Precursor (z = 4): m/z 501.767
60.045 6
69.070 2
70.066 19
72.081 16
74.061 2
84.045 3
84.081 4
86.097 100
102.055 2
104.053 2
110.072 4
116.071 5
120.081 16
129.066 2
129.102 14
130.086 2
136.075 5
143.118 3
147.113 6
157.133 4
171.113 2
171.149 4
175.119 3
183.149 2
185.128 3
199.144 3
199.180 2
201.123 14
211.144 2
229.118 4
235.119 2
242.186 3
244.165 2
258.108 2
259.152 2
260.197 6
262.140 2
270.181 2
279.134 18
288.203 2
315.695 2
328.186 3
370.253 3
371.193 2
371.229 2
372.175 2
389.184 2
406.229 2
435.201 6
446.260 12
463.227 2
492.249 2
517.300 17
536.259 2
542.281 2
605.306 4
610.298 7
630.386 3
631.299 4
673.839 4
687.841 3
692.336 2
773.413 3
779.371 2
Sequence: IKEVSYMHSEGILAGELK
Conf.: good
Mods: none | Explained intensity: 66% | Backbone bonds with an ion: 8 of 17 | Taxon: Cryptococcus neoformans | Neutral mass: 2003.039 Da | Residues whose order the peaks leave open: I1-K2, V4-G11, G15-E16
Explained peaks:
ion	m/z
y1	147.113
y1++	74.061
y2	260.197
y4	446.260
y5	517.300
y5++	259.152
y6	630.386
y6++	315.695
b2	242.186
b3	371.229
b11++	631.299
b12++	687.841
y1-H2O	129.102
y1-NH3	130.086
internal AG	129.066
internal GI-CO	143.118
internal LA-CO	157.133
internal GI	171.113
internal LA	185.128
internal EV-CO	201.123
internal EV	229.118
internal AGE	258.108
internal LAGE	371.193
immonium S	60.045
immonium V	72.081
immonium E-H2O	84.045
immonium K-NH3	84.081
immonium L/I	86.097
immonium E	102.055
immonium M	104.053
immonium H	110.072
immonium Y	136.075
Likely also present: HPEVFLSSGIMER, charge 3, m/z 501.25; its peaks: y1 175.119, b2 235.119, y3 435.201, b4 463.227, y5 605.306, b5 610.298, y6 692.336, y7 779.371

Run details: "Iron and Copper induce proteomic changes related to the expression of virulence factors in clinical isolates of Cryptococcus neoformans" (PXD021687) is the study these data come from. Organism: Cryptococcus neoformans VNI. Recorded for this sample: strain: clinical isolate 2807 (VNI); material: cytoplasmic protein extract of yeast cells; medium: minimal medium. The sample was digested using trypsin. Spectrometer: Q Exactive HF.